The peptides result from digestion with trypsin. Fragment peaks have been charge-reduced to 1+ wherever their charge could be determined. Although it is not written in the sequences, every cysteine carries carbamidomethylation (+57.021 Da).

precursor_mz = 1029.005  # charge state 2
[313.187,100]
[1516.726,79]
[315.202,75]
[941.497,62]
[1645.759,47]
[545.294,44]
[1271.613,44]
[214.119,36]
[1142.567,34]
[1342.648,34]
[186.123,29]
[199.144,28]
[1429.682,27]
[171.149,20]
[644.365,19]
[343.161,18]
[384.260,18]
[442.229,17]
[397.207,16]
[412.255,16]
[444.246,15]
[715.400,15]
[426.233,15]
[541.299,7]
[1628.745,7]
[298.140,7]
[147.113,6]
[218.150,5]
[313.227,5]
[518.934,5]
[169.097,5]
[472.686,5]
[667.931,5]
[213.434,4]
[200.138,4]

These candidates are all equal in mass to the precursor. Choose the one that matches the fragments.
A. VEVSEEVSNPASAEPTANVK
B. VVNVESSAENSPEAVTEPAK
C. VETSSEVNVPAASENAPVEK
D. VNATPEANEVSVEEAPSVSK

Option B. b and y ion matches: 1 for A, 18 for B, 2 for C and 2 for D.

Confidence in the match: high
Assignments:
* 147.113 = y1
* 169.097 = PA internal
* 171.149 = a2
* 186.123 = VN-28 internal
* 199.144 = b2
* 200.138 = y2-18
* 214.119 = VN internal
* 218.150 = y2
* 298.140 = PEA internal
* 313.187 = b3
* 315.202 = y3
* 343.161 = NVE internal
* 384.260 = a4
* 397.207 = PEAV internal
* 412.255 = b4
* 426.233 = y4-18
* 442.229 = VNVE internal
* 444.246 = y4
* 541.299 = b5
* 545.294 = y5
* 644.365 = y6
* 715.400 = y7
* 941.497 = y9
* 1142.567 = y11
* 1271.613 = y12
* 1342.648 = y13
* 1429.682 = y14
* 1516.726 = y15
* 1628.745 = y16-17
* 1645.759 = y16